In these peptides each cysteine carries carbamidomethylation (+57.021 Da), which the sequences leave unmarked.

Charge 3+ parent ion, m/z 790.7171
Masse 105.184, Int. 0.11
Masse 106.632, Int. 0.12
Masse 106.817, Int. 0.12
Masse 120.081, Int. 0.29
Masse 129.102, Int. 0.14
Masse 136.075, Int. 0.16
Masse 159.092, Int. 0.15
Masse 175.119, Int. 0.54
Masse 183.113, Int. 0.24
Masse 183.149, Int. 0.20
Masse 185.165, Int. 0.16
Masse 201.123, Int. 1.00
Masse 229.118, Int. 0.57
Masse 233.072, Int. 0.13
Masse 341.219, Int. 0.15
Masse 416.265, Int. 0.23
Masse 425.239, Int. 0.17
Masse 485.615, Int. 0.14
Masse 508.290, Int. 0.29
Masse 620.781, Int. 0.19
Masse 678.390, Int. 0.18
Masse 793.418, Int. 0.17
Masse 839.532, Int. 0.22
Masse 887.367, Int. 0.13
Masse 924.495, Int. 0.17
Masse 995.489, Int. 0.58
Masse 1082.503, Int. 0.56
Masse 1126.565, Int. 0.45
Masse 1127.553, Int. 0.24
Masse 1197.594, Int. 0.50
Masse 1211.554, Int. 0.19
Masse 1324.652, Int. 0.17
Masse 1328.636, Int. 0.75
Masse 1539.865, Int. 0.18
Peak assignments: 175.119 [y(1)] | 416.265 [y(4)] | 924.495 [y(8)] | 1126.565 [y(10)] | 1197.594 [y(11)] | 1328.636 [y(12)] | 229.118 [b(2)] | 201.123 [a(2)]
First choice: EVIDNATADIMAMAEEHLGALR [90%]
Molecular formula: C99H164N28O35S2; Error: -2.6 ppm; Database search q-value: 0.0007; Stretches of unproven order: E1-V2, I3-I10, M13-A14, E15-L18, G19-L21

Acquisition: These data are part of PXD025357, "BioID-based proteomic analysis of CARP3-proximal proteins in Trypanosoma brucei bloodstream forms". Origin (species): Trypanosoma brucei. The proteins underwent trypsin digestion. Spectra from Q Exactive. These are deconvoluted peaks, so an ion of higher charge, the precursor included, can appear at its 1+ m/z.